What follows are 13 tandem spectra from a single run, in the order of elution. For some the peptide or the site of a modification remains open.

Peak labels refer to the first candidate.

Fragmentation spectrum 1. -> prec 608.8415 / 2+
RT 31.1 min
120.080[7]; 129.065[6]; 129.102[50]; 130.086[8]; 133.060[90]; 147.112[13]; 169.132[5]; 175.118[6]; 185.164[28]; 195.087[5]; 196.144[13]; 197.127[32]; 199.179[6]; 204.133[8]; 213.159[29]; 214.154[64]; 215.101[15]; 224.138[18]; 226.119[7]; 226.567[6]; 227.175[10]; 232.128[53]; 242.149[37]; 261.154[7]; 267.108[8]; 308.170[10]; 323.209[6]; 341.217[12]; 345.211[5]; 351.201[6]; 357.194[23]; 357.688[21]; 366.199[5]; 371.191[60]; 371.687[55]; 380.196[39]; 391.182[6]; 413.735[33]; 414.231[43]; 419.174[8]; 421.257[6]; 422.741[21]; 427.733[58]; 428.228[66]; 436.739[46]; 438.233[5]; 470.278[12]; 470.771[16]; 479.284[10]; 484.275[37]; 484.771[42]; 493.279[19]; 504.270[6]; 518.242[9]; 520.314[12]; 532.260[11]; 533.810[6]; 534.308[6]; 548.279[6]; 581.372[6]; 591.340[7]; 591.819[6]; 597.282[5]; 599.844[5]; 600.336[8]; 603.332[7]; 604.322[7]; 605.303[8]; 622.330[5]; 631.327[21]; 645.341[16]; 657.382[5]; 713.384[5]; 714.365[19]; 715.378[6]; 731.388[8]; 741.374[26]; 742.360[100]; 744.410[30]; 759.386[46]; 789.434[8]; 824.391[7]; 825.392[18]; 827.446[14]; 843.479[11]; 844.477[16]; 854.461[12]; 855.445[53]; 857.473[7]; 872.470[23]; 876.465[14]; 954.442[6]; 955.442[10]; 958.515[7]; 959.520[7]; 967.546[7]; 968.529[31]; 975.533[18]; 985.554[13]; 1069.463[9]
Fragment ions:
133.060	y1
185.164	internal LV-CO
195.087	internal HG
199.179	internal IL-CO
213.159	internal LV
214.154	a2
215.101	y2-NH3
224.138	b2-H2O
227.175	internal IL
232.128	y2
242.149	b2
308.170	internal GHI
323.209	b3-H2O
341.217	b3
345.211	y3
371.191	b7-H2O++
371.687	b7-NH3++
380.196	b7++
419.174	internal SHGH
421.257	internal GHIL
427.733	b8-H2O++
428.228	b8-NH3++
436.739	b8++
484.275	b9-H2O++
484.771	b9-NH3++
493.279	b9++
533.810	b10-H2O++
534.308	b10-H2O++ isotope
548.279	b5-NH3
604.322	b6-H2O
605.303	b6-NH3
622.330	b6
731.388	a7
741.374	b7-H2O
742.360	b7-NH3
759.386	b7
789.434	y7
844.477	a8
854.461	b8-H2O
855.445	b8-NH3
872.470	b8
876.465	y8
958.515	y9-NH3
959.520	y9-NH3 isotope
967.546	b9-H2O
968.529	b9-NH3
975.533	y9
985.554	b9
Sequence: QLVSHGHILVN
How sure: 0.99
Other possibilities: n/a
Mods: none | Error: -3.3 ppm | Neutral mass: 1215.668 Da

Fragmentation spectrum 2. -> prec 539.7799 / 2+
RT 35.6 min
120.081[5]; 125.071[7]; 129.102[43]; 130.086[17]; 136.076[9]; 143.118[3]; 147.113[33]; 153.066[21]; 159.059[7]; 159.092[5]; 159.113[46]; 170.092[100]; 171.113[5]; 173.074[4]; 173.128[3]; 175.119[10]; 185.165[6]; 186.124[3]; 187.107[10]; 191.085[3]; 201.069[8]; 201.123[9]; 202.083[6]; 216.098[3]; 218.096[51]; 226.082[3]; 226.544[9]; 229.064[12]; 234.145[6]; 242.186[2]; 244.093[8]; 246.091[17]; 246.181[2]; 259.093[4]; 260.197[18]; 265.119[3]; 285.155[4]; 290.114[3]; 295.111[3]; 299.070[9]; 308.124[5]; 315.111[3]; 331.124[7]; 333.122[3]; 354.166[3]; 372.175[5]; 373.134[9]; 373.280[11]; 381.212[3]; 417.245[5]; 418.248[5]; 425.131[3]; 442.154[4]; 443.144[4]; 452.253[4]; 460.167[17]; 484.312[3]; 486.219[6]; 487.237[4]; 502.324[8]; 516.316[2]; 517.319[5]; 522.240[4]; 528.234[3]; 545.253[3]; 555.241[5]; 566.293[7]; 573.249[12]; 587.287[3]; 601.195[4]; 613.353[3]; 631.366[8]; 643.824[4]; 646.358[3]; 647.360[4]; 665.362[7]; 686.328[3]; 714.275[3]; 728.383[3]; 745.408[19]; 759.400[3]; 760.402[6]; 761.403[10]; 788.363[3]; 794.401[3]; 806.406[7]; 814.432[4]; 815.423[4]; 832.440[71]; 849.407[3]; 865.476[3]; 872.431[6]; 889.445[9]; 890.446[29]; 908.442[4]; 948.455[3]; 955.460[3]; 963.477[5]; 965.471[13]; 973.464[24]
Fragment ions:
120.081	Imm-F
129.102	y1-H2O
130.086	y1-NH3
143.118	a2
147.113	y1
171.113	b2
234.145	y2
285.155	b3
381.212	y3
452.253	y4
566.293	y5
665.362	y6
794.401	y7
890.446	y8-H2O
908.442	y8
965.471	y9
Sequence: LGNEVNAFSK
How sure: 0.99
Other possibilities: n/a
Mods: none | Error: -0.2 ppm | Neutral mass: 1077.545 Da

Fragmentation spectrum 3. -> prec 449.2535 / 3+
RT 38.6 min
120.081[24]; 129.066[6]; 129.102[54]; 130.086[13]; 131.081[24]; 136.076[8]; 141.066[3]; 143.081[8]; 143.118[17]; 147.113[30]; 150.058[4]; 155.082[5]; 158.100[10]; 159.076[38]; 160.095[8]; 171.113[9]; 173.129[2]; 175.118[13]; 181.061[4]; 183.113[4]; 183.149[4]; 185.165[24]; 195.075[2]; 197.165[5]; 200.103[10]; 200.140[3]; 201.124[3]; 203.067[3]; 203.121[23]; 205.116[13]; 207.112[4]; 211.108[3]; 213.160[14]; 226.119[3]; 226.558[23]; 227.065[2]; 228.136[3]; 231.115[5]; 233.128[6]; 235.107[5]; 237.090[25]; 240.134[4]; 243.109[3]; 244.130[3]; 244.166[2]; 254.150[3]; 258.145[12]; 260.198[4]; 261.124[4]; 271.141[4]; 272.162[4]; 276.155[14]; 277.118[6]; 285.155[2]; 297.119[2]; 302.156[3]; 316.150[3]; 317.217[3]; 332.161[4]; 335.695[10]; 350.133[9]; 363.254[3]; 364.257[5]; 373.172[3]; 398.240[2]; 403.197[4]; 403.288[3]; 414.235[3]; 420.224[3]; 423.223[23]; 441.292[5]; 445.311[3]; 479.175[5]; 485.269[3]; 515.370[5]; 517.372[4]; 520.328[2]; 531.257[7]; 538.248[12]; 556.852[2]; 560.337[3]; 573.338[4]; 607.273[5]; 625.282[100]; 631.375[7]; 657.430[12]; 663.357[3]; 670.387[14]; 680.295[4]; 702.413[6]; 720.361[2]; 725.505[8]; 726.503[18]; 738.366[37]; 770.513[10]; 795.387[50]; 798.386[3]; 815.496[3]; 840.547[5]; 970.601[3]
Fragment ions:
129.102	y1-H2O
130.086	y1-NH3
136.076	Imm-Y
147.113	y1
200.140	y2-H2O
201.124	y2-NH3
233.128	a2
243.109	b2-H2O
261.124	b2
272.162	y5-NH3++
317.217	y3
332.161	b3
403.197	b4
445.311	y4
531.257	b5
560.337	y5
631.375	y6
702.413	y7
815.496	y8
Sequence: PYAAQLAADKVAK
How sure: 0.90
Other possibilities: n/a
Mods: none | Error: -1.1 ppm | Neutral mass: 1344.739 Da

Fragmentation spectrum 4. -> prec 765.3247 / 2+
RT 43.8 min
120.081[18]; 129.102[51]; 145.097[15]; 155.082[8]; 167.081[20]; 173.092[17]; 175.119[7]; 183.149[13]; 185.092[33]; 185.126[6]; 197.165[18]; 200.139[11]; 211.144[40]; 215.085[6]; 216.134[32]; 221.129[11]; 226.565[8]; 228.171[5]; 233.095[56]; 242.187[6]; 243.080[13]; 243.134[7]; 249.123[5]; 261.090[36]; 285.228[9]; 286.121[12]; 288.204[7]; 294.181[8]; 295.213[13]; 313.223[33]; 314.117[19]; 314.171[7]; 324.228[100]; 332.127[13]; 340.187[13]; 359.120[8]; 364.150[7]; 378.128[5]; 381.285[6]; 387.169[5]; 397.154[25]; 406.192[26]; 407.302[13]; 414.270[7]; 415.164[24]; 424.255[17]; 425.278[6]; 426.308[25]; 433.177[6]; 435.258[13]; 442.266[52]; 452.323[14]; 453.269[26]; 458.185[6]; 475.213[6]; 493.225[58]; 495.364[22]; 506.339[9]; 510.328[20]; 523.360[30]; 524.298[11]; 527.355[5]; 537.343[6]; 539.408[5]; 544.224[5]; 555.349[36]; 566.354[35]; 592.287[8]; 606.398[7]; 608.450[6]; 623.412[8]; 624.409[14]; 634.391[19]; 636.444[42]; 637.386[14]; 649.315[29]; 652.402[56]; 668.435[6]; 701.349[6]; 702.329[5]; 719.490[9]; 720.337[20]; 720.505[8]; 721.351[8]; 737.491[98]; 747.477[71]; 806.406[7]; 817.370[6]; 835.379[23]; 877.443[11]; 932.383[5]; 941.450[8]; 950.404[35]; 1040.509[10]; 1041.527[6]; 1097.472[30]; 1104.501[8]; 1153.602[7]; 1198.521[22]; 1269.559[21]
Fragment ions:
120.081	Imm-F
233.095	a2
243.080	b2-H2O
261.090	b2
314.117	b3-H2O
332.127	b3
359.120	internal DDAG
364.150	internal TFD
378.128	internal FDD
406.192	y4
415.164	b4-H2O
433.177	b4
475.213	y5-H2O
493.225	y5
649.315	y7
817.370	y9-H2O
835.379	y9
950.404	y10
1097.472	y11
1198.521	y12
1269.559	y13
Sequence: EMATFDDAGVSKGSD
How sure: 0.99
Other possibilities: n/a
Mods: none | Error: -0.2 ppm | Neutral mass: 1528.635 Da

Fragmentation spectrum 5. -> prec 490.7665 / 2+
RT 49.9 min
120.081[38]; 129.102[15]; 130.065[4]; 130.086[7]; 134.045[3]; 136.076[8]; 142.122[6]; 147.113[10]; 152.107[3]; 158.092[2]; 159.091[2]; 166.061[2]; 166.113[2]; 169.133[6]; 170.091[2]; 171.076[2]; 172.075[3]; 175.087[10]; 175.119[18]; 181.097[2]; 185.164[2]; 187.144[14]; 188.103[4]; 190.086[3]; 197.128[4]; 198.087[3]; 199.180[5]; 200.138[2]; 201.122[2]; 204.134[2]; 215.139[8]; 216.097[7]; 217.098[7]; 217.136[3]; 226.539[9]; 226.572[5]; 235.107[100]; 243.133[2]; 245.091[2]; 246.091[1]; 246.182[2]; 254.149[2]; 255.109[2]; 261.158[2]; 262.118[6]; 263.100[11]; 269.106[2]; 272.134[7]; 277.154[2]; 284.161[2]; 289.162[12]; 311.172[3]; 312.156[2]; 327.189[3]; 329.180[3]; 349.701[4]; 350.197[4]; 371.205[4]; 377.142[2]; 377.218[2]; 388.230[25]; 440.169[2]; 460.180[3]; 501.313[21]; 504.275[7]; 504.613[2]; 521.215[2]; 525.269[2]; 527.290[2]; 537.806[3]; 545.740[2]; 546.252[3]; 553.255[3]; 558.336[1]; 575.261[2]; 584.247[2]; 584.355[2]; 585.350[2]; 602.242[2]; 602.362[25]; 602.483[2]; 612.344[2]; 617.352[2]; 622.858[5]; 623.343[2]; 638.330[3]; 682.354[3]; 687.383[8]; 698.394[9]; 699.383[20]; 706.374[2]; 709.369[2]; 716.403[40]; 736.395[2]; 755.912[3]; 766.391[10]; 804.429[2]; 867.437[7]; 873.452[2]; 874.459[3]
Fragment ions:
120.081	Imm-F
129.102	y1-H2O
130.086	y1-NH3
147.113	y1
187.144	a2
197.128	b2-H2O
215.139	b2
246.182	y2
254.149	b3-H2O
377.218	y3
638.330	y5
709.369	y6
766.391	y7
867.437	y8
Sequence: LTGAFNMVK
How sure: 0.95
Other possibilities: n/a
Mods: none | Error: +2.4 ppm | Neutral mass: 979.518 Da

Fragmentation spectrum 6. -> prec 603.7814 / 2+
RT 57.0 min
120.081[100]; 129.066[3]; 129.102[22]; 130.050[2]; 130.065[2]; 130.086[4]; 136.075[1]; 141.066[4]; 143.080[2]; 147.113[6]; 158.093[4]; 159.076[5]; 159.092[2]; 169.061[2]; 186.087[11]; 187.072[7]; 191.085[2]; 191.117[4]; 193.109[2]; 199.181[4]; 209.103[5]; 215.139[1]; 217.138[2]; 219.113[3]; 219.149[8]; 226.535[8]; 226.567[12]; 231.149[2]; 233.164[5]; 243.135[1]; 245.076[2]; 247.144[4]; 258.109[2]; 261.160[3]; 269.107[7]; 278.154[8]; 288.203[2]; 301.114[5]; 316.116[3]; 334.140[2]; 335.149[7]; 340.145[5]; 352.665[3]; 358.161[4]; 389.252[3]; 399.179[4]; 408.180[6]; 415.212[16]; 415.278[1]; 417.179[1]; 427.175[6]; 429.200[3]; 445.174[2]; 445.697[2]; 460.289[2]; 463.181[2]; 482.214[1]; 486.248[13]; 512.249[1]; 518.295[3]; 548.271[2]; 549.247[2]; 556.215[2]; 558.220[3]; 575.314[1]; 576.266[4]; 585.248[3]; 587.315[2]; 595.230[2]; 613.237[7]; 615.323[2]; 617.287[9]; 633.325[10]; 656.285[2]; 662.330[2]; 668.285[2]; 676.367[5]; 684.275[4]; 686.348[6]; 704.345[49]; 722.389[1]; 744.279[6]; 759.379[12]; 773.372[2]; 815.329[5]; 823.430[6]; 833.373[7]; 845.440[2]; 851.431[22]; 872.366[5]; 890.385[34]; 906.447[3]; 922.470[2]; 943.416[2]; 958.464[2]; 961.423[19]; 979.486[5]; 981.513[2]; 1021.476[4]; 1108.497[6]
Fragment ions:
120.081	Imm-F
158.093	a2
169.061	b2-NH3
186.087	b2
301.114	b3
334.140	internal ADF
335.149	y2
549.247	y4
662.330	y5
759.379	y6
906.447	y7
1021.476	y8
Sequence: NADFPIVDC[Carbamidomethyl]R
How sure: 0.80
Other possibilities: n/a
Neutral mass: 1205.548 Da

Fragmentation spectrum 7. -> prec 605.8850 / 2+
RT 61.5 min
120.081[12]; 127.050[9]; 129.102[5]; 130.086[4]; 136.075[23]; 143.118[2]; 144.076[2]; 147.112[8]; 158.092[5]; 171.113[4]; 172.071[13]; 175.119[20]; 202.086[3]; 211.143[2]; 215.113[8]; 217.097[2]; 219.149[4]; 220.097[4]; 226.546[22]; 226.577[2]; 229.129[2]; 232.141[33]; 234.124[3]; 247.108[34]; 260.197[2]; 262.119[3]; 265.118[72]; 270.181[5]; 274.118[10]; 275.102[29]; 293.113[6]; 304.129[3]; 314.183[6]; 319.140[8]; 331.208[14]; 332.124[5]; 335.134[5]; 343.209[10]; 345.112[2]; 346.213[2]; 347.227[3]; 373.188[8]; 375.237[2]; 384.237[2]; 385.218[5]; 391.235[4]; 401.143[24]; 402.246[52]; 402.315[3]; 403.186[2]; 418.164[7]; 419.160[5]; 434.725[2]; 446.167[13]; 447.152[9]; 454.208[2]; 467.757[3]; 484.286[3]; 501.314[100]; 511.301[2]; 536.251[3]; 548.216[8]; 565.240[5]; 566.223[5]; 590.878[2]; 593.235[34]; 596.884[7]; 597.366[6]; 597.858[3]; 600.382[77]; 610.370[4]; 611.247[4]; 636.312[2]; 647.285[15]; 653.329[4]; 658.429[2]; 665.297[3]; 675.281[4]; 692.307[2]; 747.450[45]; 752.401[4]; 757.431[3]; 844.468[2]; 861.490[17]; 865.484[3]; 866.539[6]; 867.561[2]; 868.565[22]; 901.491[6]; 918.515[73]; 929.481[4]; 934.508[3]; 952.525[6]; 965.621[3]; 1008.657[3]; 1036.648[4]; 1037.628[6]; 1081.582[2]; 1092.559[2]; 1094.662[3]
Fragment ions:
158.092	y1-NH3
175.119	y1
229.129	y2-NH3
343.209	b3
375.237	b7-H2O++
384.237	b7++
596.884	prec-H2O++
597.366	prec-NH3++
658.429	y6
866.539	b8
868.565	y8
965.621	b9
1008.657	a10
1036.648	b10
1094.662	y10-NH3
Sequence: VSRPIITVVAR
How sure: 0.30
Other possibilities: VSRPLITVVAR 0.30
Neutral mass: 1209.755 Da

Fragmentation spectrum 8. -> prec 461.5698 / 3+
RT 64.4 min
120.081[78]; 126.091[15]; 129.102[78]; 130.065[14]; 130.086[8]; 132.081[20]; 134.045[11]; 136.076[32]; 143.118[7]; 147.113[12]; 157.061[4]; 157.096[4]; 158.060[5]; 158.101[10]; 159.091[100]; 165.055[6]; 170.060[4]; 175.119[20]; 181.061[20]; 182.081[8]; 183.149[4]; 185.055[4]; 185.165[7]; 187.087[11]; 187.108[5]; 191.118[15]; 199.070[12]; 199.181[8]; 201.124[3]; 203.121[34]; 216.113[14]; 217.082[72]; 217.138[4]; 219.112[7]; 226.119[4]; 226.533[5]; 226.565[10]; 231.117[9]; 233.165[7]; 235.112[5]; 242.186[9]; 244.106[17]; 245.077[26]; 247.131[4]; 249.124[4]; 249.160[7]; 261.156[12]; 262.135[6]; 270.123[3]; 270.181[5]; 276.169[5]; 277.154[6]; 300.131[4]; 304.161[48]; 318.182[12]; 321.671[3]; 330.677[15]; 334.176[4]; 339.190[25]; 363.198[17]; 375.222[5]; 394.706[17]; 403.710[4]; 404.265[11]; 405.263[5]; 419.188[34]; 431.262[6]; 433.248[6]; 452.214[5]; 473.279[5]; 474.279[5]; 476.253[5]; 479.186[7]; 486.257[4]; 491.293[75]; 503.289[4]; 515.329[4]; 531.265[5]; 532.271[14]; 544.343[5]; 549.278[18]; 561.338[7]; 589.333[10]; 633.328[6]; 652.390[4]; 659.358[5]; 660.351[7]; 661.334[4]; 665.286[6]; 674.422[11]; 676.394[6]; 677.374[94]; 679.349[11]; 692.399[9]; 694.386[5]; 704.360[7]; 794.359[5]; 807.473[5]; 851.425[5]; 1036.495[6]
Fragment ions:
120.081	Imm-F
175.119	y1
191.118	a2
219.112	b2
304.161	y2
419.188	y3
476.253	b4
531.265	b9-H2O++
532.271	y4
561.338	a5
589.333	b5
661.334	y5-H2O
704.360	b6
794.359	y6
851.425	b7
1036.495	y8
Sequence: AFKELDFIDER
How sure: 0.99
Other possibilities: n/a
Mods: none | Error: -0.2 ppm | Neutral mass: 1381.688 Da

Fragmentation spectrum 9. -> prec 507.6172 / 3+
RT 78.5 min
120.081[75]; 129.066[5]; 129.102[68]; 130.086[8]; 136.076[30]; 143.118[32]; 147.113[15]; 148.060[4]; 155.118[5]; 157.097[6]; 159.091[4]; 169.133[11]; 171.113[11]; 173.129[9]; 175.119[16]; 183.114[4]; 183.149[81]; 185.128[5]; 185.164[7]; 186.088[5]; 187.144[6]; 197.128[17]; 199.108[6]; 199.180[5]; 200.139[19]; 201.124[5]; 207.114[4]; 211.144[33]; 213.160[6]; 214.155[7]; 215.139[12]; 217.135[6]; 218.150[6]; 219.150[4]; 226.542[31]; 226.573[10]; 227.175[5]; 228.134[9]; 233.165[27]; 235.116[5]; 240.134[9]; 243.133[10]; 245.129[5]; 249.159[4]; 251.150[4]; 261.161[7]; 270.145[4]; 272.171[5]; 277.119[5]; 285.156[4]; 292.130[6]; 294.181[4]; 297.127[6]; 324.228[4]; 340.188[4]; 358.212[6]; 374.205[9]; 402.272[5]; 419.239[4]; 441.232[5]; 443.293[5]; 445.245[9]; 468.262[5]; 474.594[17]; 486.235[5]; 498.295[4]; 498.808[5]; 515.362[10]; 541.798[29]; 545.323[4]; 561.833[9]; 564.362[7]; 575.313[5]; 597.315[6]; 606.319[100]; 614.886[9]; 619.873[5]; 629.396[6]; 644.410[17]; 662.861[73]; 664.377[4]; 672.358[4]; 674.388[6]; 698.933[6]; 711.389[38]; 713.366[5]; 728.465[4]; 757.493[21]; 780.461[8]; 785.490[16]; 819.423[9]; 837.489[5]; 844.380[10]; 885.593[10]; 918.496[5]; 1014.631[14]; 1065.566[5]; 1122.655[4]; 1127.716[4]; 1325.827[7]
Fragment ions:
120.081	Imm-F
169.133	a2
175.119	y1
197.128	b2
272.171	y2
340.188	internal PIE
419.239	y3
468.262	y7++
474.594	y11+++
541.798	y8++
597.315	y9-H2O++
606.319	y9++
662.861	y10++
672.358	y5-NH3
711.389	y11++
819.423	y6-NH3
918.496	y7-NH3
1065.566	y8-NH3
Sequence: VPIEFVFNRFPR
How sure: 0.99
Other possibilities: n/a
Mods: none | Error: -0.1 ppm | Neutral mass: 1519.830 Da

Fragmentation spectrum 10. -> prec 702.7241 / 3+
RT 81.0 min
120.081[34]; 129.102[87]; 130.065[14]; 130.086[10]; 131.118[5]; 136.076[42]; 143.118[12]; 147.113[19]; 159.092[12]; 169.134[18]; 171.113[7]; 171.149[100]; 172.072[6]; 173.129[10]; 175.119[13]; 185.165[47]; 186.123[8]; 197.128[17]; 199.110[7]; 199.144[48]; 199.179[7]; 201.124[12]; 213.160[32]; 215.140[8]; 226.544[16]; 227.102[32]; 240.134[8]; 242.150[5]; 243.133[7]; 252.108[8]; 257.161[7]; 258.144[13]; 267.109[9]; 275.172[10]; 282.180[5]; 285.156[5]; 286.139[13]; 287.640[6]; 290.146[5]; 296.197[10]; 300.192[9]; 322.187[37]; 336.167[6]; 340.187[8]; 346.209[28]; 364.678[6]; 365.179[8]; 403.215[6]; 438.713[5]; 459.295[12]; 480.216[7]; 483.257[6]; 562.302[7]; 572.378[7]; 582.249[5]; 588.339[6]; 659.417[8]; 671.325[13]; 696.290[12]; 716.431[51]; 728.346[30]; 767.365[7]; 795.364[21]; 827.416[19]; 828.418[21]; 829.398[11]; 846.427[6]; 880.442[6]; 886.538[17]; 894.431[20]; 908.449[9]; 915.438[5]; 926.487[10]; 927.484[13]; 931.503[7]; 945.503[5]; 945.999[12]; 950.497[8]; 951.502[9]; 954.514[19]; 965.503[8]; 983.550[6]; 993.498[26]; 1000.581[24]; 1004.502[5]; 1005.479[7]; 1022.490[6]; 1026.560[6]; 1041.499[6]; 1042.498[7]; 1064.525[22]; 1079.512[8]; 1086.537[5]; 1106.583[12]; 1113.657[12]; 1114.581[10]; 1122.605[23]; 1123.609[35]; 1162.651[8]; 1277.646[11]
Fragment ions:
129.102	y1-H2O
130.086	y1-NH3
147.113	y1
171.149	a2
199.144	b2
257.161	y2-H2O
258.144	y2-NH3
275.172	y2
282.180	b3-H2O
285.156	internal LNG
300.192	b3
346.209	y3
438.713	b8-H2O++
459.295	y4
572.378	y5
716.431	y7
886.538	y9
894.431	b8
945.503	y18-H2O++
945.999	y18-NH3++
954.514	y18++
965.503	a9
983.550	y10-NH3
993.498	b9
1000.581	y10
1106.583	b10
1113.657	y11
1277.646	b12
Sequence: VVTVEDHNVLNGLGSLIAQK
How sure: 0.99
Other possibilities: n/a
Mods: none | Error: +1.1 ppm | Neutral mass: 2105.150 Da

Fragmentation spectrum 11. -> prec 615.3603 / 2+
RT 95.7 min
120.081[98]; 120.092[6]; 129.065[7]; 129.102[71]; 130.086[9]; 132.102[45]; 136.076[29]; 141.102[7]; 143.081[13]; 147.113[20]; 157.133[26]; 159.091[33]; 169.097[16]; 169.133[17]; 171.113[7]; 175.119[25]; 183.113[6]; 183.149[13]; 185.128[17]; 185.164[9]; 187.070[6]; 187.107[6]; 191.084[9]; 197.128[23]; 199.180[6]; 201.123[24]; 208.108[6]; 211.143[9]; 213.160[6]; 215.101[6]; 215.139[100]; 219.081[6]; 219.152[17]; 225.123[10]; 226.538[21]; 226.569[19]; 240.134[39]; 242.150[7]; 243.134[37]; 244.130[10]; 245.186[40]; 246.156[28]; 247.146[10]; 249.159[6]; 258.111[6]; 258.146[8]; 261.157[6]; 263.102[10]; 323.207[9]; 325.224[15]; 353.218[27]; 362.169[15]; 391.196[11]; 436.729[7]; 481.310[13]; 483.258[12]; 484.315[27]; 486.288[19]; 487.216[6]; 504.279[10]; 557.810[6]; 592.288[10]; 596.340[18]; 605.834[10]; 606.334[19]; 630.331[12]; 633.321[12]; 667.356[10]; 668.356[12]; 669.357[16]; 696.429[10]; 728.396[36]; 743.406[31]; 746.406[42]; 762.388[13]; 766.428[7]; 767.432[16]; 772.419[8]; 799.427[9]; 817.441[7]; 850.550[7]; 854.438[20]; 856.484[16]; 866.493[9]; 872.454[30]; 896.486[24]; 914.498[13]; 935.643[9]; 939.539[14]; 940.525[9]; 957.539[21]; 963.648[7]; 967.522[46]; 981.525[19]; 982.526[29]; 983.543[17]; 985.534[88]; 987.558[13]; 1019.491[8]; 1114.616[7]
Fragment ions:
120.081	Imm-F
132.102	y1
215.139	a2
225.123	b2-H2O
240.134	internal PAA
243.134	b2
245.186	y2
353.218	internal IPAA
391.196	internal FDK
484.315	y5
487.216	b4-H2O
504.279	internal LFDK
633.321	b5
728.396	b6-H2O
746.406	b6
896.486	b8-H2O
914.498	b8
957.539	a9
967.522	b9-H2O
985.534	b9
Sequence: ELFDKIPAAIL
How sure: 0.99
Other possibilities: n/a
Mods: none | Error: -0.6 ppm | Neutral mass: 1228.706 Da

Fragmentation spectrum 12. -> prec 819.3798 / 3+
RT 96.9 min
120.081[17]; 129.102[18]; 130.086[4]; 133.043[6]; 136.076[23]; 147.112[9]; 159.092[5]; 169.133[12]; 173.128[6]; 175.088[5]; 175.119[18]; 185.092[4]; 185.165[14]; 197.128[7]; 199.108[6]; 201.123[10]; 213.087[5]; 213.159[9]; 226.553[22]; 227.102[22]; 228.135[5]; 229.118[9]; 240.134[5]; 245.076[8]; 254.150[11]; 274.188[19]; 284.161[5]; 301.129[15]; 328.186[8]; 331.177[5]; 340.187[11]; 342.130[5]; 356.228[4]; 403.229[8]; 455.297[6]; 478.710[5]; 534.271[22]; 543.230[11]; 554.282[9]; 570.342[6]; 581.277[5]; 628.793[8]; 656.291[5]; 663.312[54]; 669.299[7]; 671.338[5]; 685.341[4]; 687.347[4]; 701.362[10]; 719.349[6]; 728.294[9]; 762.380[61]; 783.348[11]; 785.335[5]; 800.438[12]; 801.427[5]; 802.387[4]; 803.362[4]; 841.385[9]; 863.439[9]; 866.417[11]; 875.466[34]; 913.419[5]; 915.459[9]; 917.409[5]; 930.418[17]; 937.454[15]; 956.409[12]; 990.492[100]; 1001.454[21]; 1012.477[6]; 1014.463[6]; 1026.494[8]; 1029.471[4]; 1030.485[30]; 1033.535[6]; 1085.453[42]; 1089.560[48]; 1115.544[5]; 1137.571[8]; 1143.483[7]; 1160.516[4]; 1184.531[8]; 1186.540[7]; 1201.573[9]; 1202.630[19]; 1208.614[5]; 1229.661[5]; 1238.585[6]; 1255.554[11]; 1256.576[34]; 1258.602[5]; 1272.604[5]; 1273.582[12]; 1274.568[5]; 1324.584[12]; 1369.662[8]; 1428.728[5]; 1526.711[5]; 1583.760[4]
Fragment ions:
120.081	Imm-F
129.102	y1-H2O
130.086	y1-NH3
136.076	Imm-Y
147.112	y1
159.092	Imm-W
301.129	b2
478.710	b8++
543.230	b9++
656.291	internal PDTNLD
728.294	b6
783.348	y5
841.385	b7
913.419	y15-NH3++
930.418	y6
956.409	b8
1001.454	y7
1085.453	b9
1184.531	b10
1201.573	y9
1255.554	b11
1272.604	y10
1324.584	b12-H2O
1526.711	b14
Sequence: YHPDTNLDEVASLAFWM[Dioxidation]TWK
How sure: 0.35
Other possibilities: YHPDTNLDEVASLAFWMTW[Dioxidation]K 0.25; YHPDTNLDEVASLAFW[Dioxidation]MTWK 0.25
Neutral mass: 2455.118 Da

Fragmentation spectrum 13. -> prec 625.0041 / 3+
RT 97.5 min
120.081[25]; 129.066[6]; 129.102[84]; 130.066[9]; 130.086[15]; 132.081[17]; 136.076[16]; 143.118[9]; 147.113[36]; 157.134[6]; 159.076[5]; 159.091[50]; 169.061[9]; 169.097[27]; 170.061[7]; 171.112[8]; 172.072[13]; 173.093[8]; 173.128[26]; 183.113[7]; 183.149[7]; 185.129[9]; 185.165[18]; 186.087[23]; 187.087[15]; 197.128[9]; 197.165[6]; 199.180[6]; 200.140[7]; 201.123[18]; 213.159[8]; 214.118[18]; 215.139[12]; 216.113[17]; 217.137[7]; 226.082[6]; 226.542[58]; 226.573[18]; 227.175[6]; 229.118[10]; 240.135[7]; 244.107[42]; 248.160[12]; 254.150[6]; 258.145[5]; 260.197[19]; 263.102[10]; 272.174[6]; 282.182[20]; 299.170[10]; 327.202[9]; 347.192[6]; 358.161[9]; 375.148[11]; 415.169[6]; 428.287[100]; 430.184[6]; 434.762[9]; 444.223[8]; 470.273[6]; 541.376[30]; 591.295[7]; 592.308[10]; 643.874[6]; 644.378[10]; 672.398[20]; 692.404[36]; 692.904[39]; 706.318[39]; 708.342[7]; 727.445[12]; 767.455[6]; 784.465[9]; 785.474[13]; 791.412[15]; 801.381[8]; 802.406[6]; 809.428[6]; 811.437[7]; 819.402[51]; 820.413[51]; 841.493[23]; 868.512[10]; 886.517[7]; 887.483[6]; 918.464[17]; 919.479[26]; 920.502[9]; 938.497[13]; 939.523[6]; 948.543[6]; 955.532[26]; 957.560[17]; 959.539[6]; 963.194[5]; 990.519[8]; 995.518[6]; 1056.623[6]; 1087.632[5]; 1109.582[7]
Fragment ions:
120.081	Imm-F
129.102	y1-H2O
130.086	y1-NH3
147.113	y1
159.091	Imm-W
260.197	y2
282.182	internal LPA
327.202	internal LVN
415.169	internal NGGW
428.287	y4
444.223	b3
541.376	y5
591.295	b4
706.318	b5
727.445	y6
767.455	y7-NH3
784.465	y7
791.412	a6
801.381	b6-H2O
819.402	b6
820.413	b6 isotope
841.493	y8
918.464	b7
938.497	y9-NH3
955.532	y9
Sequence: KWEFDLVNGGWLPAIK
How sure: 0.50
Other possibilities: KWEFDLVNGGWIPAIK 0.50
Neutral mass: 1871.990 Da

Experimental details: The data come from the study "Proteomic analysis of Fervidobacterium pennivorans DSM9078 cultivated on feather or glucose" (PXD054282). Sampled organism(s): Fervidobacterium pennivorans DSM 9078. The sample: strain: DSM 9078; genome: CP003260. enzyme=trypsin. Acquisition instrument: Orbitrap Exploris 480.